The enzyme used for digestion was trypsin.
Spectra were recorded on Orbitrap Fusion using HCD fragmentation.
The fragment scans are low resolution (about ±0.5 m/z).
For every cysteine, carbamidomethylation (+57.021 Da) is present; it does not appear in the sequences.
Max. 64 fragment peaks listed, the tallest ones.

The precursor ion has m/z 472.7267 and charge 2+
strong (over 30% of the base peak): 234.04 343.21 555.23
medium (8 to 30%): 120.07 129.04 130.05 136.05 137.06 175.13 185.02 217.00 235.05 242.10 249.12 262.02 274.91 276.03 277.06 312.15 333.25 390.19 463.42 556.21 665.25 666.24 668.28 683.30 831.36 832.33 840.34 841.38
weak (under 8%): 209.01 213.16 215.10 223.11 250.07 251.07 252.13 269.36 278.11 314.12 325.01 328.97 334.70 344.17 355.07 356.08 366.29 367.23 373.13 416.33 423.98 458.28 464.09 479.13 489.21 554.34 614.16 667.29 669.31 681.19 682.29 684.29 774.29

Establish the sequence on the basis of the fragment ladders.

Charge 2+ and m/z 472.7267 put the neutral mass of the precursor at 943.439 Da.

The y ladder begins at 19.018 (water plus a proton) and is read from the C-terminus:
y ion 185.02: +166.00 = an open gap
y ion 242.10: +57.08 = G
y ion 343.21: +101.11 = T
y ion 458.28: +115.07 = D
y ion 555.23: +96.95 = P
y ion 683.30: +128.07 = K/Q
How far from the last y ion to MH+? 261.15 = tentatively C(+57.02) + T, or F + N, or M(+15.99) + N, order unknown

b ions: N-terminus first, starting mass one proton (1.007):
b2 262.02: +261.01 = tentatively C(+57.02) + T, or F + N, or M(+15.99) + N, order unknown
b3 390.19: +128.17 = K/Q

Result: [261.01 Da](K/Q)PDTG[166.00 Da], incomplete where a mass is shown.

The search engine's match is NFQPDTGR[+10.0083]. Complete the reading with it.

NF weighs 261.111, for the gap of 261.01.
R[+10.0083] weighs 166.109, for the gap of 166.00.
Its calculated mass is 943.439 Da, and the precursor gives 943.439.

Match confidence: 0.99
Matched peaks: 120.07 (Imm-F), 185.02 (y1), 234.04 (a2), 242.10 (y2), 262.02 (b2), 343.21 (y3), 373.13 (b3-NH3), 390.19 (b3), 458.28 (y4), 555.23 (y5), 556.21 (y5 13C), 665.25 (y6-H2O), 666.24 (y6-NH3), 667.29 (y6-NH3 13C), 683.30 (y6), 684.29 (y6 13C)